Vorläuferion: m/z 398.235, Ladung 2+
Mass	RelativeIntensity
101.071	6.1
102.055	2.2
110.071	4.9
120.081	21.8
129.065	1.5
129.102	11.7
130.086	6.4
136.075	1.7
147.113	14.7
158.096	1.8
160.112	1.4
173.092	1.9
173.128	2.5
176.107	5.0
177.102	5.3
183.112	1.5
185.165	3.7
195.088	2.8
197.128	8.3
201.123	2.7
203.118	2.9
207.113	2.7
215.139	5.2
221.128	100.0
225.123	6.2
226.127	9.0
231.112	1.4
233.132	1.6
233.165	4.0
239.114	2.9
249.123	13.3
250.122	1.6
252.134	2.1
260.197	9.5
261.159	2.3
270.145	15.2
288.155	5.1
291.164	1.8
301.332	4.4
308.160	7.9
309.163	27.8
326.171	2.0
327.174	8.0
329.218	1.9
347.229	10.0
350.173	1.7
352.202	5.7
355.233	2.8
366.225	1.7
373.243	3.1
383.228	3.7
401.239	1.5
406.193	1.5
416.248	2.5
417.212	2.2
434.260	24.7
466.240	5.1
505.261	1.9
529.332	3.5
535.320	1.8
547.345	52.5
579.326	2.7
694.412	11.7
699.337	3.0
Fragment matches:
y1 +K: 147.113
y2 +L: 260.197
y3 +S: 347.229
y4 +S: 434.260
y5 +L: 547.345
y6 +F: 694.412
b2 +TF: 249.123
y1-H2O: 129.102
y1-NH3: 130.086
y3-H2O: 329.218
y4-H2O: 416.248
y5-H2O: 529.332
b2-H2O: 231.112
a2: 221.128
LS-CO internal: 173.128
LS-H2O internal: 183.112
LS internal: 201.123
FL-CO internal: 233.165
FL internal: 261.159
LSS-H2O internal: 270.145
LSS internal: 288.155
LSSL internal: 401.239
F immonium: 120.081
Likeliest peptide: TFLSSLK
Confidence in the match: 0.99
Could also be: n/a
Modifications: none
Monoisotopic mass: 794.4538 Da
Matched intensity: 65%
Cleavages seen: 6 of 6
Observed mass: 794.455 Da
Residues whose order the peaks leave open: none

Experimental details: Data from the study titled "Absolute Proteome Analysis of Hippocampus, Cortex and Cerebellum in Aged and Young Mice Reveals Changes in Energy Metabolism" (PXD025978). The sample was taken from Mus musculus. Proteins were cut into peptides with trypsin. MS instrument: Q Exactive HF | fragmentation: HCD.